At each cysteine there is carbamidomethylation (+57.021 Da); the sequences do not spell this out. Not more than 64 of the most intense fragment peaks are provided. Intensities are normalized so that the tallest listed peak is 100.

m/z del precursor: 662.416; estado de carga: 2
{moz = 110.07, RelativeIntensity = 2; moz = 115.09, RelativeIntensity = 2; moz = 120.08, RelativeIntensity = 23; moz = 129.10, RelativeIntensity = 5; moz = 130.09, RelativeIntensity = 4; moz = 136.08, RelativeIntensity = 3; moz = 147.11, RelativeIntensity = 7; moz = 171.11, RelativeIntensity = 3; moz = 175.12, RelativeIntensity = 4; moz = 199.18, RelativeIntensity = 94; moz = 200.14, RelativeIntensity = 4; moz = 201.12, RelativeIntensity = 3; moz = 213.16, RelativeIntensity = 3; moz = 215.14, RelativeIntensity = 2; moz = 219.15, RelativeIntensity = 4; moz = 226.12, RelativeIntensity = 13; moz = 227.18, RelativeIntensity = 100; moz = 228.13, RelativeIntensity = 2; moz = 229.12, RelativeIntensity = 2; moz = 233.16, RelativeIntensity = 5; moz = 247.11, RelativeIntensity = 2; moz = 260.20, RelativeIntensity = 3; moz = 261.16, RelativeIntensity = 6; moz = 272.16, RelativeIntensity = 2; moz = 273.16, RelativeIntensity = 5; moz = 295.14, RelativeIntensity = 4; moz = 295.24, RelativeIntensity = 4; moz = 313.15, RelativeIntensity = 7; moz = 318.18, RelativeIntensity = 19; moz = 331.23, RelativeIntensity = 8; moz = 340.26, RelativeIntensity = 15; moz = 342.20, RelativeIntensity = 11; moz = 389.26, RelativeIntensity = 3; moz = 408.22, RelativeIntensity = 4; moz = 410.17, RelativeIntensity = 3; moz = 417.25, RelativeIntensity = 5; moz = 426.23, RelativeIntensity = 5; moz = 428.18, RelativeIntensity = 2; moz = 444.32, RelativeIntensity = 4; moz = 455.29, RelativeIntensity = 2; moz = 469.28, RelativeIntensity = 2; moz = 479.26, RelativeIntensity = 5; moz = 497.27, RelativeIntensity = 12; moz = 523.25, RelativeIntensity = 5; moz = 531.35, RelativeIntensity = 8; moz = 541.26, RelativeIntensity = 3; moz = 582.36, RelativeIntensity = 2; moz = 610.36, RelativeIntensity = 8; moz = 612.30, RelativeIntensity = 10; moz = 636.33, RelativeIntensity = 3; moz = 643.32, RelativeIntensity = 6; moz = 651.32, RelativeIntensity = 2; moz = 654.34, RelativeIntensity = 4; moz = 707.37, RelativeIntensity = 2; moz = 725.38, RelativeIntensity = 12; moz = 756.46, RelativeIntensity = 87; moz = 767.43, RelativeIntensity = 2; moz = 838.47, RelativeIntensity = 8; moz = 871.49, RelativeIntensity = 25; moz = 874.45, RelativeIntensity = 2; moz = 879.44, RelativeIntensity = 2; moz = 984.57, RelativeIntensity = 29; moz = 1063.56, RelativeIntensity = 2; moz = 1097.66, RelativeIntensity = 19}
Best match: ILILDPQSLAIK
Reliability: near certain, 99%
Mods: none
Matched intensity: 73%
Bond coverage: 9 of 11
Residues whose order the peaks leave open: P6-Q7
Matched peaks:
- y1-H2O, 129.10
- y1-NH3, 130.09
- y1, 147.11
- a2, 199.18
- internal SL, 201.12
- internal PQ, 226.12
- b2, 227.18
- internal LD, 229.12
- y2, 260.20
- internal SLA, 272.16
- internal PQS-H2O, 295.14
- internal PQS, 313.15
- y3, 331.23
- b3, 340.26
- internal ILD, 342.20
- internal PQSL, 426.23
- internal DPQS, 428.18
- y4, 444.32
- internal LILD, 455.29
- internal PQSLA, 497.27
- y5, 531.35
- internal PQSLAI, 610.36
- y7, 756.46
- y8, 871.49
- y9, 984.57
- y10, 1097.66

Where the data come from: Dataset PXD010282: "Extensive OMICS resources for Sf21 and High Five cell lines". The study's record names Spodoptera frugiperda and Trichoplusia ni. The digest was prepared with trypsin. These are deconvoluted peaks, so an ion of higher charge, the precursor included, can appear at its 1+ m/z.